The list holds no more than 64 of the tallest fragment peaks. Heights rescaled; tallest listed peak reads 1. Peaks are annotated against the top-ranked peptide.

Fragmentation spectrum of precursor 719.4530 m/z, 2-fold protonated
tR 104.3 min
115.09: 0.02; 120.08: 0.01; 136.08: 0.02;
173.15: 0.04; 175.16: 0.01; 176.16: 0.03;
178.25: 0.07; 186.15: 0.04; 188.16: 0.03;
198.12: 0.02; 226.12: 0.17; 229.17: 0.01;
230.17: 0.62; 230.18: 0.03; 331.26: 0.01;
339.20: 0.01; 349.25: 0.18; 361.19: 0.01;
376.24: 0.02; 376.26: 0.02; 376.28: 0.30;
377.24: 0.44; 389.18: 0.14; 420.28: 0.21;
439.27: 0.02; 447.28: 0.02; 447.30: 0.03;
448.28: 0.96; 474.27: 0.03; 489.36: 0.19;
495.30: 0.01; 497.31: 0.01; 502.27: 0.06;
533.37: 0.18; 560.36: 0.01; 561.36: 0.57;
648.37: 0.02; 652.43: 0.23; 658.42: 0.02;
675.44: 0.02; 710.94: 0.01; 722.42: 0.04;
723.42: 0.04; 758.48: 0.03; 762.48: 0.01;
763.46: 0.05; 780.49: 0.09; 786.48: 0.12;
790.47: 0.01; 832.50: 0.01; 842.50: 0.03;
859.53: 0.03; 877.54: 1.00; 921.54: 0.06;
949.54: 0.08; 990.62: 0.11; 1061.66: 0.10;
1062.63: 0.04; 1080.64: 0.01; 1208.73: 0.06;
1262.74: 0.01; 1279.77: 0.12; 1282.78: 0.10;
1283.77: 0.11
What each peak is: y1 376.28 | y2 489.36 | y3 652.43 | y4 780.49 | y5 877.54 | y5(2+) 439.27 | y6 990.62 | y7 1061.66 | b1 377.24 | b2 448.28 | b3 561.36 | b4 658.42 | b5 786.48 | b6 949.54 | b7 1062.63 | y4-H2O 762.48 | y4-NH3 763.46 | a1 349.25 | a2 420.28 | a3 533.37 | a5 758.48 | a6 921.54 | prec-NH3(2+) 710.94 | int PQ-CO 198.12 | int PQ 226.12 | int LPQ 339.20 | int PQY 389.18 | int LPQY 502.27 | immonium F 120.08 | immonium Y 136.08 | tag ion 230.17
Top hit: [TMT6plex]-FALPQYLK[TMT6plex]
Match confidence: very strong
Molecular formula: C65[13C]8H114N12[15N]2O15
Calculated monoisotopic mass: 1436.8797 Da
Mass error: +8.2 ppm
Explained intensity: 85%
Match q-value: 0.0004
Observed mass: 1436.891 Da

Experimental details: This sample is of Desulfitobacterium hafniense DCB-2 origin. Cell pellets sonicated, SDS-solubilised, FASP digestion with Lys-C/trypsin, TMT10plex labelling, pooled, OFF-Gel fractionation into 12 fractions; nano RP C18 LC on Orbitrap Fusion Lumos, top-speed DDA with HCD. Sample details: strain: DCB-2; material: cells; extract: OFF-Gel peptide fraction; fraction: 12. Proteins were subjected to digestion with trypsin. Instrument and fragmentation method: Orbitrap Fusion Lumos, HCD.